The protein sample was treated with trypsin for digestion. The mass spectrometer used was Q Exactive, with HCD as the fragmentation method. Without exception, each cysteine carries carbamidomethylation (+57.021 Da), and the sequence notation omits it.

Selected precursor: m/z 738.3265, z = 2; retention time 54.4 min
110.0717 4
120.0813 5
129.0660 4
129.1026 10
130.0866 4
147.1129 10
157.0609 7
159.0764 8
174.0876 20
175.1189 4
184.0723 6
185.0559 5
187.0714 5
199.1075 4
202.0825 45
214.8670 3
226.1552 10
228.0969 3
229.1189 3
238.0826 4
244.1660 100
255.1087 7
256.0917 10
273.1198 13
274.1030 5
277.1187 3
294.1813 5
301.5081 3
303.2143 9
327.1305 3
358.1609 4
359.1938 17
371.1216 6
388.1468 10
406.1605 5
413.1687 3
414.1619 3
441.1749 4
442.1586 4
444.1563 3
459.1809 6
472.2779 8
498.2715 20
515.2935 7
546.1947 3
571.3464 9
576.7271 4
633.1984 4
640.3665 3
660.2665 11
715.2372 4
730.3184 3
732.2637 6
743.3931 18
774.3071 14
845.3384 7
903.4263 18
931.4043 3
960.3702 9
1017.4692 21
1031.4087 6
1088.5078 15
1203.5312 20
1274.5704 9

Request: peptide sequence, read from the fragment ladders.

Precursor at m/z 738.3265 and 2+, hence neutral mass 1474.638 Da.

y ions read from the C-terminal end; the starting point is water plus a proton (19.018):
y1 147.1129: +128.0951 = K
y2 244.1660: +97.0531 = P
y3 359.1938: +115.0278 = D
y4 472.2779: +113.0841 = L/I
y5 571.3464: +99.0685 = V
y7 743.3931: +172.0467 = a gap consistent with D + G
y8 903.4263: +160.0332 = C(+57.02)
y9 1017.4692: +114.0429 = N
y10 1088.5078: +71.0386 = A
y11 1203.5312: +115.0234 = D
y12 1274.5704: +71.0392 = A
Beyond the last y ion, up to the whole peptide (MH+): 201.08 = a gap consistent with N + S

Reading from the N-terminal end, the b series starts at a proton (1.007):
b2 202.0825: +201.0752 = a gap consistent with N + S
b3 273.1198: +71.0373 = A
b4 388.1468: +115.0270 = D
b5 459.1809: +71.0341 = A

Partial sequence: <201.0752>ADANC<172.0467>VLDPK. I and L are not distinguished.

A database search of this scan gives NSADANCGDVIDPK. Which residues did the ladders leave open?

The gap of 201.0752 is NS, calculated 201.075.
The gap of 172.0467 is GD, calculated 172.048.
Calculated mass 1474.636 Da; observed 1474.638 Da.

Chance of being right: 99%
Ion assignments: 129.1026 = y1-H2O | 130.0866 = y1-NH3 | 147.1129 = y1 | 159.0764 = internal-SA | 174.0876 = a2 | 184.0723 = b2-H2O | 185.0559 = b2-NH3 | 187.0714 = internal-AD | 202.0825 = b2 | 226.1552 = y2-H2O | 229.1189 = internal-ID | 244.1660 = y2 | 255.1087 = b3-H2O | 256.0917 = b3-NH3 | 273.1198 = b3 | 274.1030 = internal-SAD | 359.1938 = y3 | 371.1216 = b4-NH3 | 388.1468 = b4 | 441.1749 = b5-H2O | 442.1586 = b5-NH3 | 459.1809 = b5 | 472.2779 = y4 | 571.3464 = y5 | 743.3931 = y7 | 903.4263 = y8 | 1017.4692 = y9 | 1088.5078 = y10 | 1203.5312 = y11 | 1274.5704 = y12